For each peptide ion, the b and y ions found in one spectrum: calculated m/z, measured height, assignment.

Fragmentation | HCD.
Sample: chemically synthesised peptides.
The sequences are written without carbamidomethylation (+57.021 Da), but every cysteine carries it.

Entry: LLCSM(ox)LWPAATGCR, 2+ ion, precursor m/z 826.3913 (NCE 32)
175.119 <4> y1+
227.175 <5> b2+
387.206 <5> b3+
392.171 <4> y3+
474.238 <1> b4+
493.219 <7> y4+
564.256 <5> y5+
621.273 <5> b5+
635.293 <4> y6+
732.346 <100> y7+
734.358 <2> b6+
918.425 <31> y8+
920.437 <1> b7+
1031.509 <14> y9+
1178.545 <3> y10+
1265.577 <5> y11+
1425.607 <2> y12+

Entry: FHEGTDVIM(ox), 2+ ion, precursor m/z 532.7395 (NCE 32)
166.053 <100> y1+
279.137 <26> y2+
285.135 <20> b2+
393.674 <1> b7++
414.177 <12> b3+
471.199 <3> b4+
572.246 <3> b5+
687.273 <35> b6+
786.342 <57> b7+
899.426 <16> b8+

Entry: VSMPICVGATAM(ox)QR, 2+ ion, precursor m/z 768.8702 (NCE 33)
175.119 <7> y1+
187.108 <13> b2+
303.178 <5> y2+
318.148 <2> b3+
415.201 <6> b4+
450.213 <5> y3+
505.231 <8> y9++
521.250 <9> y4+
528.285 <2> b5+
561.773 <3> y10++
610.300 <55> y11++
622.298 <17> y5+
675.820 <15> y12++
693.335 <14> y6+
750.356 <100> y7+
849.425 <40> y8+
1009.455 <63> y9+
1122.539 <13> y10+
1219.592 <31> y11+

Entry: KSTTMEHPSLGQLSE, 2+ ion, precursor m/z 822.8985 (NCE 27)
148.060 <9> y1+
216.134 <6> b2+
235.092 <19> y2+
348.177 <9> y3+
533.257 <7> y5+
556.774 <4> b10++
585.285 <13> b11++
646.341 <6> y6+
649.314 <100> b12++
678.313 <13> b6+
705.856 <83> b13++
733.373 <6> y7+
749.372 <63> b14++
815.372 <65> b7+
830.425 <54> y8+
967.484 <8> y9+
999.456 <9> b9+
1096.527 <4> y10+
1112.541 <13> b10+
1169.562 <10> b11+
1297.620 <13> b12+
1516.695 <4> y14+

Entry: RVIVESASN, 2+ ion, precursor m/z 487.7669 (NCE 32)
133.061 <100> y1+
220.093 <61> y2+
369.261 <16> b3+
468.329 <27> b4+
597.372 <51> b5+
684.404 <54> b6+
755.441 <68> b7+
842.473 <43> b8+

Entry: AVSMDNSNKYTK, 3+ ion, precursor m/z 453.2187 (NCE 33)
147.113 <58> y1+
171.113 <75> b2+
248.160 <46> y2+
258.145 <7> b3+
370.701 <4> y6++
411.224 <37> y3+
427.722 <23> y7++
485.235 <44> y8++
539.319 <14> y4+
550.756 <37> y9++
594.272 <100> y10++
643.806 <4> y11++
653.362 <18> y5+
705.287 <5> b7+
740.394 <32> y6+
854.437 <33> y7+
969.464 <88> y8+
1100.504 <4> y9+

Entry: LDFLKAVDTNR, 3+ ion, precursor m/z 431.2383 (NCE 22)
229.118 <26> b2+
289.162 <1> y2+
302.656 <1> y5++
376.187 <3> b3+
390.210 <8> y3+
402.222 <17> y7++
458.764 <14> y8++
505.237 <14> y4+
532.298 <91> y9++
589.812 <100> y10++
604.305 <7> y5+
675.342 <11> y6+
688.403 <2> b6+
803.437 <4> y7+

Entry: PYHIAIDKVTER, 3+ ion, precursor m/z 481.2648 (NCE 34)
175.119 <37> y1+
252.642 <4> y4++
256.137 <5> b4++
261.123 <13> b2+
291.655 <11> b5++
316.690 <19> y5++
374.203 <12> y6++
398.182 <54> b3+
405.209 <100> y3+
405.711 <5> b7++
430.745 <12> y7++
466.264 <22> y8++
469.758 <3> b8++
504.278 <79> y4+
511.266 <17> b4+
519.293 <2> b9++
522.806 <21> y9++
582.303 <27> b5+
591.336 <46> y10++
632.373 <32> y5+
672.867 <15> y11++
695.388 <5> b6+
747.400 <31> y6+
810.414 <6> b7+
860.484 <13> y7+
931.521 <45> y8+
938.509 <1> b8+
1044.605 <20> y9+

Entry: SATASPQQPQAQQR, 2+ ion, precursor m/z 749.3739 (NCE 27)
159.076 <4> b2+
175.119 <4> y1+
260.124 <13> b3+
303.178 <6> y2+
331.161 <7> b4+
418.193 <18> b5+
431.236 <8> y3+
492.254 <1> y8++
502.273 <8> y4+
515.246 <1> b6+
540.781 <91> y9++
584.297 <30> y10++
619.815 <5> y11++
630.332 <2> y5+
643.305 <3> b7+
670.339 <7> y12++
727.385 <89> y6+
771.363 <13> b8+
855.443 <19> y7+
983.502 <6> y8+
996.474 <1> b10+
1067.512 <2> b11+
1080.554 <100> y9+
1167.587 <24> y10+
1195.570 <1> b12+
1238.624 <5> y11+
1339.671 <1> y12+

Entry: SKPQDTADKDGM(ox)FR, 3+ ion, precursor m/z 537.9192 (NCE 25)
216.134 <17> b2+
385.187 <2> y6++
526.244 <2> y4+
528.743 <5> y9++
556.273 <2> b5+
586.256 <1> y10++
641.271 <3> y5+
650.285 <2> y11++
698.812 <100> y12++

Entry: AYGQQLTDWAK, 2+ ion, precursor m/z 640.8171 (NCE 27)
147.113 <14> y1+
218.150 <17> y2+
235.108 <56> b2+
292.129 <12> b3+
404.229 <22> y3+
420.188 <12> b4+
431.227 <4> y7++
495.256 <7> y8++
519.256 <22> y4+
523.767 <7> y9++
548.246 <8> b5+
605.299 <22> y10++
620.304 <53> y5+
661.330 <5> b6+
733.388 <53> y6+
762.378 <2> b7+
861.446 <50> y7+
877.405 <3> b8+
989.505 <8> y8+
1046.526 <100> y9+
1063.484 <2> b9+
1134.521 <2> b10+